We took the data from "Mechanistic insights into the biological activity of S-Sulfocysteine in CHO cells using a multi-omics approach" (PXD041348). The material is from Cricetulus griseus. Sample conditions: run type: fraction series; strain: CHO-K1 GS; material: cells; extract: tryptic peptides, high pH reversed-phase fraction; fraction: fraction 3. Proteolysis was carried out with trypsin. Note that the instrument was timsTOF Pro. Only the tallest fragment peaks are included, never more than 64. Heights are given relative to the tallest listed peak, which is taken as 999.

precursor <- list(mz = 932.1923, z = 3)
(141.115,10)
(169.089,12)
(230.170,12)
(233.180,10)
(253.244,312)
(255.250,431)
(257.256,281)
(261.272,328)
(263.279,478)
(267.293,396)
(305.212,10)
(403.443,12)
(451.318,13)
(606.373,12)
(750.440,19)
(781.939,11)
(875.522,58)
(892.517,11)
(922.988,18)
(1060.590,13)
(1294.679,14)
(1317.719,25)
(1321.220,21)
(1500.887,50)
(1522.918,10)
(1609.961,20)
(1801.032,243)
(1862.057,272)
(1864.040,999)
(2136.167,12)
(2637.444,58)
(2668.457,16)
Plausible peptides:
#1 (+304.21)-SLTGIEYK(+304.21)PVSATGSEDK(+304.21) 60%
Neutral mass: 2793.555 Da
Assigned peaks:
(141.115,10) (?)
(169.089,12) (?)
(230.170,12) (?)
(233.180,10) (?)
(253.244,312) (?)
(255.250,431) (?)
(257.256,281) (?)
(261.272,328) (?)
(263.279,478) (?)
(267.293,396) (?)
(305.212,10) (intact tag)
(403.443,12) (?)
(451.318,13) (y1)
(606.373,12) (b3)
(750.440,19) (?)
(781.939,11) (?)
(875.522,58) (?)
(892.517,11) (b11++)
(922.988,18) (?)
(1060.590,13) (?)
(1294.679,14) (y10)
(1317.719,25) (?)
(1321.220,21) (?)
(1500.887,50) (b8)
(1522.918,10) (?)
(1609.961,20) (?)
(1801.032,243) (?)
(1862.057,272) (?)
(1864.040,999) (?)
(2136.167,12) (?)
(2637.444,58) (?)
(2668.457,16) (?)